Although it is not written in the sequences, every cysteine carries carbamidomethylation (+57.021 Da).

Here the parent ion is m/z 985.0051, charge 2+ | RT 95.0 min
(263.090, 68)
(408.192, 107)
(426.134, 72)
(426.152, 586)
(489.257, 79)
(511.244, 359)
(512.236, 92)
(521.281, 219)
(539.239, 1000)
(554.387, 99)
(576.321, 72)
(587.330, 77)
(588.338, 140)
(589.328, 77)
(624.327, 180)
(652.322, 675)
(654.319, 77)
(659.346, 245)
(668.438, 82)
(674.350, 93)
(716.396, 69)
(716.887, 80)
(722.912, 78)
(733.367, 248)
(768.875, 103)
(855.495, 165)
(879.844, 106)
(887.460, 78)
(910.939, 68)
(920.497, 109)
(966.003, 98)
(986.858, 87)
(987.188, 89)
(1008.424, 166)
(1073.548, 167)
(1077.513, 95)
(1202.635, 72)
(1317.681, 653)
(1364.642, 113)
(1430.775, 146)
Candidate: MMYIIPFSMGPIGSPLSK - 90%
Calculated mass: 1967.9923 Da
Mass error: +1.7 ppm
Share of listed intensity explained: 63%
Residues whose order the peaks leave open: P6-M9, G10-I12, G13-K18
Assignments: 539.239 (b4) | 652.322 (b5) | 1317.681 (y13) | 426.152 (b3) | 511.244 (a4) | 659.346 (y13²⁺) | 521.281 (int(MYII)) | 624.327 (a5) | 855.495 (y9) | 1430.775 (y14) | 588.338 (y6) | 1202.635 (y12-H2O) | 263.090 (b2)

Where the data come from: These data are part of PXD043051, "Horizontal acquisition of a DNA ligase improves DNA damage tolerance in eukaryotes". The biological source of the sample is Adineta vaga. The sample: material: whole animal soluble protein extract. Protease for the digest: trypsin. The mass spectrometer was timsTOF Pro.